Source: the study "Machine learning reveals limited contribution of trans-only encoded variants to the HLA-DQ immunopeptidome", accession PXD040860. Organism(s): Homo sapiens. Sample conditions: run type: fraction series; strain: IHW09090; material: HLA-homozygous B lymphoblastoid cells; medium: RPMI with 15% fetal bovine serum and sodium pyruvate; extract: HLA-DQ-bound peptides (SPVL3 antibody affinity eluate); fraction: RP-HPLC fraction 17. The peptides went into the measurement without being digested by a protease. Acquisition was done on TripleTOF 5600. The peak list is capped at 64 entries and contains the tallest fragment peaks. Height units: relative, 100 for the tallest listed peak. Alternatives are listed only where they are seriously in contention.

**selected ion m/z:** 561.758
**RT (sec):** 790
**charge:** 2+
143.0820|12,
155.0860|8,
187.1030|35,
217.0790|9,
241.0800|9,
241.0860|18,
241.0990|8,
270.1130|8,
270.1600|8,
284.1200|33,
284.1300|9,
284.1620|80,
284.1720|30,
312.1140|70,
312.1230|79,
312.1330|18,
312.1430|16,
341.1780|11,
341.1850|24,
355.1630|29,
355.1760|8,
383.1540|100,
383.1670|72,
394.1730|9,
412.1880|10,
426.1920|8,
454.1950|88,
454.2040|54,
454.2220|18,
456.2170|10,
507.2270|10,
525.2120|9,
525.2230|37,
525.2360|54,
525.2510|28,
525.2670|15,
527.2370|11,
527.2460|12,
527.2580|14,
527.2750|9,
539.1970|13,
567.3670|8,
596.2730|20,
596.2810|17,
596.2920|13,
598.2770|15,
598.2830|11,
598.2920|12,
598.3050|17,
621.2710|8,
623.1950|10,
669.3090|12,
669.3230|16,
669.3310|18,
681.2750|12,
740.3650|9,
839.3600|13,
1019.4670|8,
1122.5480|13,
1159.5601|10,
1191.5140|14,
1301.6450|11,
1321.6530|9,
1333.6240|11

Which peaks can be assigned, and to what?
b4: 383.1540
b5: 454.1950
y3: 284.1620
b3: 312.1230
b6: 525.2360
a3: 284.1200
a4: 355.1630
y4: 341.1850
b7: 596.2730
y8: 669.3230
b10: 839.3600
y6: 527.2460
internal AA: 143.0820
y7: 598.2830
b6-H2O: 507.2270
y5: 456.2170
y9: 740.3650
b2: 241.0800

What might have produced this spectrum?
  [-17.0265]-QEAAAAAADGPPA [secure]

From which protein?
Thioredoxin domain-containing protein 5 (TXNDC5, Q8NBS9), residues 39 to 51.

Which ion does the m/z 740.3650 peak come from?
At m/z 740.3650 the ion is y9, which denotes the last 9 residues (AAAADGPPA), charge 1+.

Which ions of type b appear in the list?
b2, b3, b4, b5, b6, b7 and b10.

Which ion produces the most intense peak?
Ion: b4. m/z: 383.1540. Corresponds to the first 4 residues (QEAA), charge 1+.